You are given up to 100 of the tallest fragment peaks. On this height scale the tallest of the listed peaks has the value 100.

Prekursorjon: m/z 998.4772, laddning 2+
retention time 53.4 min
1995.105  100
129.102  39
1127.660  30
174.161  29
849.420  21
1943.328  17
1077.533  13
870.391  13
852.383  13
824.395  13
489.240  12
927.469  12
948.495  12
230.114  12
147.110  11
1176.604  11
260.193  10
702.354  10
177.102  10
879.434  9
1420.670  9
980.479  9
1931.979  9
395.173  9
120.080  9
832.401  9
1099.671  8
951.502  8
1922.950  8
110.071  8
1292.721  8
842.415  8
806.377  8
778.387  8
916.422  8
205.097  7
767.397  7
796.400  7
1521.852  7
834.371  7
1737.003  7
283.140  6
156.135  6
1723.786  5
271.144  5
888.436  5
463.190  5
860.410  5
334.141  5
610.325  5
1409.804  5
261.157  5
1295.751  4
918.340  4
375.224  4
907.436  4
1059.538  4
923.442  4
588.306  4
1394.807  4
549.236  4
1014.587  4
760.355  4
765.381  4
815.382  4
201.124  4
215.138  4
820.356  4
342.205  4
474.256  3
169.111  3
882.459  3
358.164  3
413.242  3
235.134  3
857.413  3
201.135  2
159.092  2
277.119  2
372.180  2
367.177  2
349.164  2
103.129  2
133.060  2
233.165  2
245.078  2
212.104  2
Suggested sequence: GFEELDEVEVFNVNNNK
Confidence in the match: 0.90
Runners-up: none
Modified residues: none
Precursor error: +8.9 ppm
Matched intensity: 25%
Cleavages seen: 12 of 16
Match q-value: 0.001
Peptide ends: one end was not made by the enzyme
Residues whose order the peaks leave open: G1-F2, D6-E7, N16-K17
Annotation: 129.102 is y1-H2O; 849.420 is y7; 1077.533 is y9; 489.240 is y4; 948.495 is y8; 1176.604 is y10; 702.354 is y6; 177.102 is a2; 1420.670 is y12; 120.080 is immonium F; 832.401 is y7-NH3; 205.097 is b2; 463.190 is b4; 334.141 is b3; 261.157 is y2; 1059.538 is y9-H2O; 588.306 is y5

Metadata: Digestion was done with trypsin.